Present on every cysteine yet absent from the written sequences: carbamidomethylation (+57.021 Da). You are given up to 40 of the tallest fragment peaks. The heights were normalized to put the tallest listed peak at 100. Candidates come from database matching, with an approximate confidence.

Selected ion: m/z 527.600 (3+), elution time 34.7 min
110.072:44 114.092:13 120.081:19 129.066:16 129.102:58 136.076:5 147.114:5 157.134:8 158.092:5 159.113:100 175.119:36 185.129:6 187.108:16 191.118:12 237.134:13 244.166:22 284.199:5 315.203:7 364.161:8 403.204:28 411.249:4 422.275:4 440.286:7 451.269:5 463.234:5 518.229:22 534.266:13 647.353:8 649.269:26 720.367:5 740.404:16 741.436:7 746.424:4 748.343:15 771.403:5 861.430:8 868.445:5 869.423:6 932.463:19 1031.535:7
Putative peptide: SVPEHVAIVMDGNGR (99%)
Modified residues: none | Matched intensity: 64% | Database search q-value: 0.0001 | From protein: Isoprenyl transferase (RSA3_02150, A0A147FBW5) | Order not shown by the fragments: S1-V2, P3-H5, G12-G14
Marked peaks:
* 175.119 = y1
* 403.204 = y4
* 518.229 = y5
* 649.269 = y6
* 748.343 = y7
* 861.430 = y8
* 932.463 = y9
* 1031.535 = y10
* 187.108 = b2
* 720.367 = b7
* 158.092 = y1-NH3
* 159.113 = a2
* 157.134 = int AI-CO
* 185.129 = int AI
* 237.134 = int HV
* 284.199 = int VAI
* 364.161 = int PEH
* 463.234 = int VPEH
* 534.266 = int PEHVA
* 647.353 = int PEHVAI
* 110.072 = imm. H

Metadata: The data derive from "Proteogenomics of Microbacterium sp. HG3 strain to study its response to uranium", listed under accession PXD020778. The sample under study is from Microbacterium sp. Experimental condition: strain: HG3. Peptides were generated by digestion with trypsin. The spectra were recorded on Q Exactive HF.